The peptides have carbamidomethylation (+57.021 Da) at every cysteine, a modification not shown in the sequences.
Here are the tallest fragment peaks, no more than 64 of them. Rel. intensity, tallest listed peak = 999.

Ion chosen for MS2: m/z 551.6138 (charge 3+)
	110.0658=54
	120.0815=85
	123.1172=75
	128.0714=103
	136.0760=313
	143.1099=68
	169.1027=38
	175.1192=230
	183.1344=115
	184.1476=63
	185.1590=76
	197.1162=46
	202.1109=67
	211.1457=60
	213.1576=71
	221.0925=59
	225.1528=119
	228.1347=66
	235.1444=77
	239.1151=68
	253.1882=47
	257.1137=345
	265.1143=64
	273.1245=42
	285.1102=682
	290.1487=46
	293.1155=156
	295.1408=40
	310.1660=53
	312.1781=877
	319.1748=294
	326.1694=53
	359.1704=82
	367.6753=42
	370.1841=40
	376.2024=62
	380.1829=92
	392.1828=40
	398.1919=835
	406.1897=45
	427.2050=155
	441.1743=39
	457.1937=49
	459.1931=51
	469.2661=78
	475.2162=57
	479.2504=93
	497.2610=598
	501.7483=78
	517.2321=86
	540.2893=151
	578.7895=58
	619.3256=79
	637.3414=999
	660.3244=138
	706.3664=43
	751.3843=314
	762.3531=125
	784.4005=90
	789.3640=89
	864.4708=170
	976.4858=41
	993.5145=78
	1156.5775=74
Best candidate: (+26)-EELVYELNPLDHR
How sure: 0.90
Calculated monoisotopic mass: 1651.8206 Da; Mass error: -0.6 ppm; Bond coverage: 11 of 12; Residues the ladder does not order: E1-E2
Labelled peaks: 637.34 is y5, 312.18 is y2, 398.19 is b3, 285.11 is b2, 497.26 is b4, 257.11 is a2, 751.38 is y6, 136.08 is immonium Y, 319.17 is y5++, 175.12 is y1, 864.47 is y7, 293.12 is internal YE, 427.21 is y3, 540.29 is y4, 660.32 is b5, 128.07 is a1, 479.25 is b4-H2O, 380.18 is b3-H2O, 789.36 is b6, 619.33 is y5-H2O, 469.27 is a4, 993.51 is y8, 1156.58 is y9, 228.13 is internal LN, 211.15 is internal PL, 578.79 is y9++, 310.17 is y5-H2O++, 326.17 is internal PLD, 976.49 is y8-NH3, 392.18 is internal VYE

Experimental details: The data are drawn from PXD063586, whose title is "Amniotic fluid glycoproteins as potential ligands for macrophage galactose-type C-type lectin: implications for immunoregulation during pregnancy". organism=Homo sapiens. Sample details: material: amniotic fluid. The peptides result from digestion with trypsin. Instrument = Orbitrap Exploris 480.